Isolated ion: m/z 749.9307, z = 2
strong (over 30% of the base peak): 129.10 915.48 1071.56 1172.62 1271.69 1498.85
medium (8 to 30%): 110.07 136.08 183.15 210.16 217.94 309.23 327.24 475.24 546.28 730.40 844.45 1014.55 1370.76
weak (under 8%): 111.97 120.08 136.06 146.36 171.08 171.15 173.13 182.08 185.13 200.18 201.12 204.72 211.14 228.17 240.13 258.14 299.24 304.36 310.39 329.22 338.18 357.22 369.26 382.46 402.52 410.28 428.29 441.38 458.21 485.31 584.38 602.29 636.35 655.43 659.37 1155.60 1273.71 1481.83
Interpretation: KVVTGVANALAHRY (secure)
Formula: C67H111N21O18
Calculated mass: 1497.8416 Da
Precursor mass error: +3.5 ppm
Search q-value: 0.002
Source protein: Hemoglobin fetal subunit beta (P02081)
Species: Bos taurus
Order taken from the database: none
Ions assigned: 110.07 H immonium, 136.08 Y immonium, 173.13 internal VT-CO, 182.08 y1, 185.13 internal AL, 200.18 a2, 201.12 internal VT, 210.16 b2-H2O, 211.14 b2-NH3, 228.17 b2, 240.13 internal VTG-H2O, 258.14 internal VTG, 299.24 a3, 309.23 b3-H2O, 327.24 b3, 338.18 y2, 357.22 internal VVTG, 410.28 b4-H2O, 428.29 b4, 458.21 y3-NH3, 475.24 y3, 485.31 b5, 546.28 y4, 584.38 b6, 636.35 y12++, 659.37 y5, 730.40 y6, 844.45 y7, 915.48 y8, 1014.55 y9, 1071.56 y10, 1155.60 y11-NH3, 1172.62 y11, 1271.69 y12, 1370.76 y13, 1498.85 precursor

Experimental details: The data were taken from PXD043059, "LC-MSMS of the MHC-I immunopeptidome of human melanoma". Source organism: Homo sapiens. Experimental condition: extract: MHC class I immunoprecipitated peptides. Keep in mind that nobody digested this sample with a protease before measuring it. The instrument was orbitrap.